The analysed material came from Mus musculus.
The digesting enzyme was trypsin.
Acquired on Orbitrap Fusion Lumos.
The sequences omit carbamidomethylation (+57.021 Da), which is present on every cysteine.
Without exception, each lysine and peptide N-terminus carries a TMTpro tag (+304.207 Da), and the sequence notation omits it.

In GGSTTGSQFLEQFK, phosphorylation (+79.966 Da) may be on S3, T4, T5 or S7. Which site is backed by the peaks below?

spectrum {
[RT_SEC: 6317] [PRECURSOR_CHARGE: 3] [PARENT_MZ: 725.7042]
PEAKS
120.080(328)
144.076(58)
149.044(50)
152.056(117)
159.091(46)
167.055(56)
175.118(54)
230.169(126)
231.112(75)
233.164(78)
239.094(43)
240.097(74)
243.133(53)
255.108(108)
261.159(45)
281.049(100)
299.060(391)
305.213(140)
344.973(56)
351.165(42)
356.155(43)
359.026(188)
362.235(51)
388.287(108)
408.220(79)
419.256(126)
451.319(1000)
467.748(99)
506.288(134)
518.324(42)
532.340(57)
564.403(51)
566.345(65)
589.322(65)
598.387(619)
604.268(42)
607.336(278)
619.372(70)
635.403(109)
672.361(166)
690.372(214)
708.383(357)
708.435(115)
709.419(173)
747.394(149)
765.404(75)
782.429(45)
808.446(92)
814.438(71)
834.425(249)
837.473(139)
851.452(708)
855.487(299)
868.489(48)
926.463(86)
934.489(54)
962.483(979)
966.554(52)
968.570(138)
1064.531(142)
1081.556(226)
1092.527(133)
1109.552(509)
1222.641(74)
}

GGSTTGS[Phospho]QFLEQFK, modified at S7. There is a fit between b5 at 708.383 and b6 at 765.404 and S7, and none between b5 at 708.383 and b6 at 765.404 and T5. Modification at S7 explains b4 at 607.336, b5 at 708.383 and b6 at 765.404; modification at T4 does not. Judged by b3 at 506.288, b4 at 607.336 and b5 at 708.383, the fit is to S7 and not to S3.

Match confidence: 0.99
Identified fragments: 120.080 imm(F) | 233.164 int. FL-CO | 243.133 int. LE | 261.159 int. FL | 305.213 tag ion | 362.235 b1 | 419.256 b2 | 451.319 y1 | 506.288 b3 | 589.322 b4-H2O | 598.387 y2 | 607.336 b4 | 690.372 b5-H2O | 708.383 b5 | 708.435 y3-H2O | 709.419 y3-NH3 | 747.394 b6-H2O | 765.404 b6 | 834.425 b7-H3PO4 | 837.473 y4-H2O | 855.487 y4 | 962.483 b8-H3PO4 | 968.570 y5 | 1109.552 b9-H3PO4 | 1222.641 b10-H3PO4